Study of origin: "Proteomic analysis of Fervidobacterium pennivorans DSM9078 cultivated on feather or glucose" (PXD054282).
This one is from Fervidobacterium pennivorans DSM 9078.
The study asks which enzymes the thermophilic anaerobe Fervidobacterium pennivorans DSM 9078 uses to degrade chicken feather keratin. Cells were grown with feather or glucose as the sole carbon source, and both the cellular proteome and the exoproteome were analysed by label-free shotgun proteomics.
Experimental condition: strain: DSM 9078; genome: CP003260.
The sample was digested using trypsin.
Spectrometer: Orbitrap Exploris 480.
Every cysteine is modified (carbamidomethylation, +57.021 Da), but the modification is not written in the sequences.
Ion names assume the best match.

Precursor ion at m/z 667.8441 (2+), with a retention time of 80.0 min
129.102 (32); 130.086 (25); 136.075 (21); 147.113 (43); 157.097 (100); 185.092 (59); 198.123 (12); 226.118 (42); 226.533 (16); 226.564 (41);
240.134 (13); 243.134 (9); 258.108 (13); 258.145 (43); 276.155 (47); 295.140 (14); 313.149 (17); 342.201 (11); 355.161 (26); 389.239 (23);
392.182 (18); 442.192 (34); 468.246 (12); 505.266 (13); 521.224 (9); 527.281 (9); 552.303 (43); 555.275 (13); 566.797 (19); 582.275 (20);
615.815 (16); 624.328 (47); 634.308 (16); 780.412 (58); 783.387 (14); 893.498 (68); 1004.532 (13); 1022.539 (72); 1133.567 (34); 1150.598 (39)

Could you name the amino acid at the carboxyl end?
Lysine, written K.

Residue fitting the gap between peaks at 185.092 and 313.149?
It works out to 128.057, which fits glutamine (Q) (residue mass 128.059).

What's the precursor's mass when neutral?
That works out to 1333.674 Da: (m/z − 1.00728) × 2.

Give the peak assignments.
a2 157.097
y8 1022.539
y7 893.498
b2 185.092
y6 780.412
y10++ 624.328
y2 276.155
y1 147.113
y2-H2O 258.145
y4 552.303
PQ internal 226.118
y9 1150.598
b4 442.192
y9-NH3 1133.567
y1-H2O 129.102
PQE internal 355.161
y1-NH3 130.086
y3 389.239
imm(Y) 136.075
y9-H2O++ 566.797
LDY internal 392.182
b3 313.149
y10-NH3++ 615.815
b7 783.387
b3-H2O 295.140
b5 555.275
LLDY internal 505.266
QE internal 258.108
y8-H2O 1004.532
PQ-CO internal 198.123
PQEL internal 468.246
LLD internal 342.201
a5 527.281
DYIE internal 521.224
EL internal 243.134

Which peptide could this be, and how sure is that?
SPQELLDYIEK
Confidence: firm, 99%
Next best: none in contention